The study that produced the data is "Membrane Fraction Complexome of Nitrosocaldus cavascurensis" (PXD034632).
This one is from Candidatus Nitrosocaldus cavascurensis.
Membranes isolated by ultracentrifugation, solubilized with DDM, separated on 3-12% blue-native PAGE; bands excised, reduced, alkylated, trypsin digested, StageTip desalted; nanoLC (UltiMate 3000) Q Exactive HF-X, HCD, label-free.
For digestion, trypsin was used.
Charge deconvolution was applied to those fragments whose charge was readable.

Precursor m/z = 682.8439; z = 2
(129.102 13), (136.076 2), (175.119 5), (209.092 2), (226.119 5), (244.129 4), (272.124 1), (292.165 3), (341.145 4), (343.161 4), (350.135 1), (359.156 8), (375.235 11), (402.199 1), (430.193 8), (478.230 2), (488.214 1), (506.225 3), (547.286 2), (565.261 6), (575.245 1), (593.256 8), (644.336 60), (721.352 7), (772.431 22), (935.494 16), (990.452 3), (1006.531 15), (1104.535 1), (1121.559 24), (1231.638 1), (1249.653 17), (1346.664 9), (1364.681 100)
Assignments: 175.12 is y1 +R; 375.24 is y3 +SI; 547.29 is y5 +GD; 644.34 is y6 +P; 772.43 is y7 +K; 935.49 is y8 +Y; 1006.53 is y9 +A; 1121.56 is y10 +D; 1249.65 is y11 +K; 244.13 is b2 +DK; 359.16 is b3 +D; 430.19 is b4 +A; 593.26 is b5 +Y; 721.35 is b6 +K; 990.45 is b9 +PGD; 1104.54 is y10-NH3; 1231.64 is y11-H2O; 226.12 is b2-H2O; 341.15 is b3-H2O; 575.25 is b5-H2O; 402.20 is a4; 565.26 is a5; 1364.68 is p; 292.17 is int YK; 350.14 is int DAY; 478.23 is int KDAY; 136.08 is Y immonium
Sequence: DKDAYKPGDSIR [very high]
Modified residues: none
Elemental formula: C58H93N17O21
Error: +0.0 ppm
Backbone bonds with an ion: 9 of 11
Taxon: Candidatus Nitrosocaldus